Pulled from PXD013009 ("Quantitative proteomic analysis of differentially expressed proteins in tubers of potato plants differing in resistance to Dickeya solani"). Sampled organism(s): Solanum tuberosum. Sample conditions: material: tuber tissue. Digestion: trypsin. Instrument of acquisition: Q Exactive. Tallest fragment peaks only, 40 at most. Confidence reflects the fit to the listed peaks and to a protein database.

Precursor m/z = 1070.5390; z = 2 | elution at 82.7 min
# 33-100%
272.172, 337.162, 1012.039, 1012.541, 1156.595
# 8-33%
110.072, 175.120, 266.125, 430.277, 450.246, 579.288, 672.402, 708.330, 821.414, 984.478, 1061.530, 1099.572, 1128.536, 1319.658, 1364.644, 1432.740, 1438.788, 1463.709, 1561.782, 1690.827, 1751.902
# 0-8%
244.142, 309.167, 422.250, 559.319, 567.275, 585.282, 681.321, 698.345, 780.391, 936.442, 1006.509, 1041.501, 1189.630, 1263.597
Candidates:
1. AGHAIEELYGSPQDIEGVVR - 99%
Modifications: none
Molecular formula: C93H146N26O32
Backbone bonds with an ion: 14 of 19
Peak assignments: y1 (175.120), y4 (430.277), y5 (559.319), y6 (672.402), y9 (1012.541), y10 (1099.572), y11 (1156.595), y12 (1319.658), y13 (1432.740), y14 (1561.782), y15 (1690.827), y18(2+) (1006.509), b3 (266.125), b4 (337.162), b5 (450.246), b6 (579.288), b7 (708.330), b8 (821.414), b9 (984.478), b10 (1041.501), b11 (1128.536), a4 (309.167), a5 (422.250), prec-H2O(2+) (1061.530), Imm-H (110.072)